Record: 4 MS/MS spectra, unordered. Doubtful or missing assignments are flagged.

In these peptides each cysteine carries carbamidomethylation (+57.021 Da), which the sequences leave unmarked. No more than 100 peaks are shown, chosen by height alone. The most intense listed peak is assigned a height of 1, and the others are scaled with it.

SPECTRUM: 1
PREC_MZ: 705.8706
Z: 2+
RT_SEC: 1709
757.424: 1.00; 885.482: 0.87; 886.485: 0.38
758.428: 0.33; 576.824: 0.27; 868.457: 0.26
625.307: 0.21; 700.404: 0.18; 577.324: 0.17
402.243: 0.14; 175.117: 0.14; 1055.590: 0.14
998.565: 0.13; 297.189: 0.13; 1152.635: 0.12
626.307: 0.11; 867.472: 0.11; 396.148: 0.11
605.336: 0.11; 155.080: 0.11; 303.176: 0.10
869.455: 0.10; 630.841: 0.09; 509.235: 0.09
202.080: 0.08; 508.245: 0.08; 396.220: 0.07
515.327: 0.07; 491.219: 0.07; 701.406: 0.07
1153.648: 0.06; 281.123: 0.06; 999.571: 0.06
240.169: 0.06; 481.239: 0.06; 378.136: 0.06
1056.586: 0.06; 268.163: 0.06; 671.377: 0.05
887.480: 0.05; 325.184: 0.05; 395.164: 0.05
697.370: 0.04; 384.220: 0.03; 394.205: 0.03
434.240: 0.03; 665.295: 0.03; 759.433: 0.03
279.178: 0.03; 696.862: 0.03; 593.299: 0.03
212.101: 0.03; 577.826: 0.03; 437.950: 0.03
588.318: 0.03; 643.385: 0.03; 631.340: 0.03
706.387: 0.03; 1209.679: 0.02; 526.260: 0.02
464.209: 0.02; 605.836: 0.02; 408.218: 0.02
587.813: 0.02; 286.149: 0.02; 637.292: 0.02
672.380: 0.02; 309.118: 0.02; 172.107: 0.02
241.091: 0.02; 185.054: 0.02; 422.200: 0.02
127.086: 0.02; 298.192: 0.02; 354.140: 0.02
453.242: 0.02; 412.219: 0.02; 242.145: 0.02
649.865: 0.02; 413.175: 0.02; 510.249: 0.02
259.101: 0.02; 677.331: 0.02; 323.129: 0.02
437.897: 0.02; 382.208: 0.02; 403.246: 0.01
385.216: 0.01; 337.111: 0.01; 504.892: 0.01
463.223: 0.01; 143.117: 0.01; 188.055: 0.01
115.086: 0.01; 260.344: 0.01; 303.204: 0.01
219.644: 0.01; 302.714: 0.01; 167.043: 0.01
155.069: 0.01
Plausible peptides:
- NSGPGIQGGGAIVQR (very strong, 99%)
Source protein: Aryl hydrocarbon receptor nuclear translocator (ARNT, P27540)
Peak assignments: 757.424 [y8], 885.482 [y9], 886.485 [y9 M+1], 758.428 [y8 M+1], 576.824 [y12(2+)], 868.457 [y9-NH3], 700.404 [y7], 577.324 [y12(2+) M+1], 402.243 [y3], 175.117 [y1], 1055.590 [y11], 998.565 [y10], 1152.635 [y12], 396.148 [b5-NH3], 605.336 [y13(2+)], 155.080 [internal-GP], 303.176 [y2], 869.455 [y9-NH3 M+1], 509.235 [b6-NH3], 202.080 [b2], 508.245 [b6-H2O], 396.220 [internal-PGIQ], 515.327 [y4], 701.406 [y7 M+1], 1153.648 [y12 M+1], 999.571 [y10 M+1], 1056.586 [y11 M+1], 268.163 [internal-PGI], 887.480 [y9 M+2], 325.184 [internal-GPGI], 395.164 [b5-H2O], 697.370 [p-H2O(2+) M+1], 759.433 [y8 M+2], 696.862 [p-H2O(2+)], 212.101 [internal-GPG], 577.826 [y12(2+) M+2], 643.385 [y6], 526.260 [b6], 605.836 [y13(2+) M+1], 286.149 [y2-NH3], 637.292 [b7-NH3], 241.091 [b3-H2O], 185.054 [b2-NH3], 127.086 [internal-GP-CO], 453.242 [internal-PGIQG], 413.175 [b5], 259.101 [b3], 403.246 [y3 M+1], 385.216 [y3-NH3]

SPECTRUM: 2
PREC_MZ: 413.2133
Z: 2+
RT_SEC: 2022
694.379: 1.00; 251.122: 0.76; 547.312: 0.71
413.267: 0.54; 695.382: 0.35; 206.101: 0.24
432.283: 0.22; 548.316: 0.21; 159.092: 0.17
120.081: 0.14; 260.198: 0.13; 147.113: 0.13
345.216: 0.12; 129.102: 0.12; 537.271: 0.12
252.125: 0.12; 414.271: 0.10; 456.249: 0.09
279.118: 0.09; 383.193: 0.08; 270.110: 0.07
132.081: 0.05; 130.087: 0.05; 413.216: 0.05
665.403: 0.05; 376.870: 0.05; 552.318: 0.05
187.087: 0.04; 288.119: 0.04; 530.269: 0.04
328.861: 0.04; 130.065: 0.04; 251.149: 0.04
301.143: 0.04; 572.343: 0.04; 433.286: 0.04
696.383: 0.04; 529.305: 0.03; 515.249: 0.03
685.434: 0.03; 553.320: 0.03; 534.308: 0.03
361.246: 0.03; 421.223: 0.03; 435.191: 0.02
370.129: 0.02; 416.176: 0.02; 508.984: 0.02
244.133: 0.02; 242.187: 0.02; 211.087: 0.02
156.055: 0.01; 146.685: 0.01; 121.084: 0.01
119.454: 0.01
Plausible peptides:
- MFDATLK (very strong, 99%)
Source protein: E3 ubiquitin-protein ligase MARCHF6 (MARCHF6, O60337)
Peak assignments: 694.379 [y6], 251.122 [a2], 547.312 [y5], 695.382 [y6 M+1], 432.283 [y4], 548.316 [y5 M+1], 120.081 [imm(F)], 260.198 [y2], 147.113 [y1], 129.102 [y1-H2O], 252.125 [a2 M+1], 414.271 [y4-H2O], 279.118 [b2], 270.110 [internal-DAT-H2O], 130.087 [y1-NH3], 413.216 [p(2+)], 288.119 [internal-DAT], 433.286 [y4 M+1], 696.383 [y6 M+2], 529.305 [y5-H2O], 361.246 [y3], 435.191 [internal-FDAT], 242.187 [y2-H2O], 121.084 [imm(F) M+1]

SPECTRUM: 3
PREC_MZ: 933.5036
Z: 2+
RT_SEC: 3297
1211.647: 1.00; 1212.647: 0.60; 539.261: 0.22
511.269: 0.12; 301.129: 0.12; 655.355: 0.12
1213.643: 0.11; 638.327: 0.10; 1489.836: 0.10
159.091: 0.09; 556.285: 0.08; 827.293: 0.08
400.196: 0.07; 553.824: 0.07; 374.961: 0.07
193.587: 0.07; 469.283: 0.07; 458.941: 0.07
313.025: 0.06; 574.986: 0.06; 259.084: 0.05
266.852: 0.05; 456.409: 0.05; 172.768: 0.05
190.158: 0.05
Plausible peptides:
- [Carbamyl]-MFPHVQTDVLVRVKGP (weak, 60%)
- VGVWNVPYMANVYLIK (very weak, 15%)
- something unlisted (very weak, 25%)
The fragments do not clearly separate these candidates.
Peak assignments, taking the likeliest candidate: nothing assigned

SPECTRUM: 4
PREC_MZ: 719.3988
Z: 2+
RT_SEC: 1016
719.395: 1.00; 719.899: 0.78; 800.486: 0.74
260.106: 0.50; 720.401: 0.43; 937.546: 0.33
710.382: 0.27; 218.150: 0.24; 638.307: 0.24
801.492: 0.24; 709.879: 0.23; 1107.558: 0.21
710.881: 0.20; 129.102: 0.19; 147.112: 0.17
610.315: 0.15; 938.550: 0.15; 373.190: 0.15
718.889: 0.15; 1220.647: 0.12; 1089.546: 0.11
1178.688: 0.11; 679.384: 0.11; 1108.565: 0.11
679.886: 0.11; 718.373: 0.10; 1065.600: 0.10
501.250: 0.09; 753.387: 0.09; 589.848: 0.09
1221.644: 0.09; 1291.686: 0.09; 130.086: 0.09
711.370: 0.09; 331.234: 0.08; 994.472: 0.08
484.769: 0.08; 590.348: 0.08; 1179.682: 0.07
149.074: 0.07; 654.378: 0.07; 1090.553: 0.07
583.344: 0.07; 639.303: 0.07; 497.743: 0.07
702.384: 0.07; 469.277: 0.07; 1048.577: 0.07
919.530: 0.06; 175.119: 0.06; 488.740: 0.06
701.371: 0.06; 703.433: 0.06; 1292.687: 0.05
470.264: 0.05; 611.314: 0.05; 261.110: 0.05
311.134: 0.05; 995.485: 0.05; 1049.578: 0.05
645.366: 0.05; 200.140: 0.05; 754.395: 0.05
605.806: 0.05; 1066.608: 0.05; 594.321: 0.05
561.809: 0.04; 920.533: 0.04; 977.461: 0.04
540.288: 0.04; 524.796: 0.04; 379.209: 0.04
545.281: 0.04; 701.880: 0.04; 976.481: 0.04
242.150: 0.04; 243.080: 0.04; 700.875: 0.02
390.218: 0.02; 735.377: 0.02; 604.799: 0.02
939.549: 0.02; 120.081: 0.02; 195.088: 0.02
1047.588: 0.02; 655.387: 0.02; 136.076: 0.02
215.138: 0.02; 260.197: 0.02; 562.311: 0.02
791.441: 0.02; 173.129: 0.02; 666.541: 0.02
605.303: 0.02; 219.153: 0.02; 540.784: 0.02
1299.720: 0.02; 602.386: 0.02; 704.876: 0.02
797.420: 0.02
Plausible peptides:
- MQIQHPTASLIAK (very strong, 99%)
Peak assignments: 719.395 [p(2+)], 719.899 [p(2+) M+1], 800.486 [y8], 260.106 [b2], 720.401 [p(2+) M+2], 937.546 [y9], 218.150 [y2], 638.307 [b5], 801.492 [y8 M+1], 1107.558 [b10], 129.102 [y1-H2O], 147.112 [y1], 610.315 [a5], 938.550 [y9 M+1], 373.190 [b3], 1220.647 [b11], 1089.546 [b10-H2O], 1178.688 [y11], 1108.565 [b10 M+1], 1065.600 [y10], 501.250 [b4], 589.848 [y11(2+)], 1221.644 [b11 M+1], 1291.686 [b12], 130.086 [y1-NH3], 331.234 [y3], 994.472 [b9], 590.348 [y11(2+) M+1], 1179.682 [y11 M+1], 1090.553 [b10-H2O M+1], 583.344 [internal-PTASLI], 497.743 [b9(2+)], 469.277 [y9(2+)], 1048.577 [y10-NH3], 919.530 [y9-H2O], 488.740 [b9-H2O(2+)], 703.433 [y7], 1292.687 [b12 M+1], 470.264 [internal-PTASL], 611.314 [a5 M+1], 261.110 [b2 M+1], 1049.578 [y10-NH3 M+1], 645.366 [y12-NH3(2+)], 200.140 [y2-H2O], 1066.608 [y10 M+1], 920.533 [y9-H2O M+1], 524.796 [y10-NH3(2+)], 379.209 [internal-IQH], 545.281 [b10-H2O(2+)], 242.150 [internal-QI], 243.080 [b2-NH3], 939.549 [y9 M+2], 1047.588 [y10-H2O], 219.153 [y2 M+1], 602.386 [y6]

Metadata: Derived from Homo sapiens. The fragments were produced by HCD.